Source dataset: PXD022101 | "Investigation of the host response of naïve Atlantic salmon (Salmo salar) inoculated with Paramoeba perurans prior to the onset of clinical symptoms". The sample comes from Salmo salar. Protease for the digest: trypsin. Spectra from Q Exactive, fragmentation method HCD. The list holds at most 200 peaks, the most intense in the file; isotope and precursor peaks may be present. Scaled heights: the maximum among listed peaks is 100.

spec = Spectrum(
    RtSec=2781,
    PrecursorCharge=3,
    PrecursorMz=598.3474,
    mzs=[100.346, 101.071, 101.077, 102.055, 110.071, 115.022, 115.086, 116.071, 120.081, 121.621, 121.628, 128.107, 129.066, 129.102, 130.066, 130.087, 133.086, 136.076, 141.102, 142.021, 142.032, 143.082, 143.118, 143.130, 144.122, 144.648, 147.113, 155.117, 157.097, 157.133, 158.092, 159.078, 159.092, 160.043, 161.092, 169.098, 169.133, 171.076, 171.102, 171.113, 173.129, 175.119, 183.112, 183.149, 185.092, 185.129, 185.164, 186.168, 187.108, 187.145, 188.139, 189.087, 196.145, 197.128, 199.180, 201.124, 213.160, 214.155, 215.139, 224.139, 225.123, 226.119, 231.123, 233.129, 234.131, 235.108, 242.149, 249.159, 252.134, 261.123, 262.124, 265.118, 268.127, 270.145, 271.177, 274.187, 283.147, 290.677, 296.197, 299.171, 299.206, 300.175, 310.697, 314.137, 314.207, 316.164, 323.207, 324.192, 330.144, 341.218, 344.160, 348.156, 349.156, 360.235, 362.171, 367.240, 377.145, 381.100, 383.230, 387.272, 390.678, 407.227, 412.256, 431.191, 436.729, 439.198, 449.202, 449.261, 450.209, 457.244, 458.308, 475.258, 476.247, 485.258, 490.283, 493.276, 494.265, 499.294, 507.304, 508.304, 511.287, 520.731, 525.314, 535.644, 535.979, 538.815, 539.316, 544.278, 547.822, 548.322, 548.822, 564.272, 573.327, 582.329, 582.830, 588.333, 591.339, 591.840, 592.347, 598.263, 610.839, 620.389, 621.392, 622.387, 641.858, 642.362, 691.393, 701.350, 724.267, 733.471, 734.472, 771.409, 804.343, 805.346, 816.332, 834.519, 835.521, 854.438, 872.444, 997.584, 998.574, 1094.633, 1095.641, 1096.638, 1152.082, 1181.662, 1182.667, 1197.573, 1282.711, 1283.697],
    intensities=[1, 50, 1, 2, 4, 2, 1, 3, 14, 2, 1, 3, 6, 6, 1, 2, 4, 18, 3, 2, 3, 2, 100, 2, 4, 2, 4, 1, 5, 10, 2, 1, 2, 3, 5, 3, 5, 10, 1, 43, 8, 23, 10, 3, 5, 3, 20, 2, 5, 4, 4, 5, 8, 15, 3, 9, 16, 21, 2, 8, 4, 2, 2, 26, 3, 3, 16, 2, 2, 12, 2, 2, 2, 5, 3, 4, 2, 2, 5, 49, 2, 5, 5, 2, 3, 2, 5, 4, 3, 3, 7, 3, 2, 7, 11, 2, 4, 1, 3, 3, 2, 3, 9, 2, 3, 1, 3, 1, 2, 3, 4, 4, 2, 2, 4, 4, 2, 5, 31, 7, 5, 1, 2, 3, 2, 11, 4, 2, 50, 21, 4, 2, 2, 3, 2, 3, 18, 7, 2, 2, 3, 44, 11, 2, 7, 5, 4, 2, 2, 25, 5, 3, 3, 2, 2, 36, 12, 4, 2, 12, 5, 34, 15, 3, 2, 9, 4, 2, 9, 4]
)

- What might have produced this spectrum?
  GIQIVTSPYTILFK(+57.02)R, high

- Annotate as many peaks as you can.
  143.12 = a2 | 101.07 = Q immonium | 547.82 = y8²⁺ | 299.17 = b3 | 620.39 = y4 | 171.11 = b2 | 834.52 = y6 | 1094.63 = y8 | 507.30 = y3 | 233.13 = int. PY-CO | 733.47 = y5 | 175.12 = y1 | 214.16 = int. IQ-CO | 548.32 = y8²⁺ isotope | 185.16 = int. IV-CO | 136.08 = Y immonium | 591.34 = y9²⁺ | 213.16 = int. IV | 242.15 = int. IQ | 1095.64 = y8 isotope | 197.13 = int. TI-H2O | 120.08 = F immonium | 835.52 = y6 isotope | 261.12 = int. PY | 997.58 = y7 | 538.82 = y8-H2O²⁺ | 621.39 = y4 isotope | 362.17 = int. PYT | 183.11 = int. VT-H2O | 171.08 = int. TS-H2O | 201.12 = int. VT | 1181.66 = y9 | 1282.71 = y10 | 412.26 = b4 | 173.13 = int. VT-CO | 344.16 = int. PYT-H2O | 641.86 = y10²⁺ | 360.24 = y2 | 591.84 = y9²⁺ isotope | 508.30 = y3 isotope | 734.47 = y5 isotope | 642.36 = y10²⁺ isotope | 157.10 = int. SP-CO | 499.29 = y7²⁺ | 296.20 = int. IVT-H2O | 161.09 = int. TS-CO | 310.70 = y4²⁺ | 189.09 = int. TS | 185.09 = int. SP | 300.18 = b3 isotope | 187.15 = int. TI-CO | 539.32 = y8-H2O²⁺ isotope | 475.26 = int. PYTI | 548.82 = y8²⁺ 2nd isotope | 1182.67 = y9 isotope | 691.39 = y11²⁺ | 144.12 = a2 isotope | 1096.64 = y8 2nd isotope | 582.33 = y9-H2O²⁺ | 341.22 = int. QIV | 330.14 = int. SPY-H2O | 348.16 = int. SPY | 449.20 = int. TSPY | 234.13 = int. PY-CO isotope | 314.21 = int. IVT | 271.18 = a3 | 215.14 = int. TI | 582.83 = y9-H2O²⁺ isotope | 367.24 = y5²⁺ | 186.17 = int. IV-CO isotope | 158.09 = y1-NH3 | 265.12 = int. YT | 450.21 = int. TSPY isotope | 262.12 = int. PY isotope | 592.35 = y9²⁺ 2nd isotope

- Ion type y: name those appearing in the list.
  y1, y2, y3, y4, y5, y6, y7, y8, y9, y10 and y11.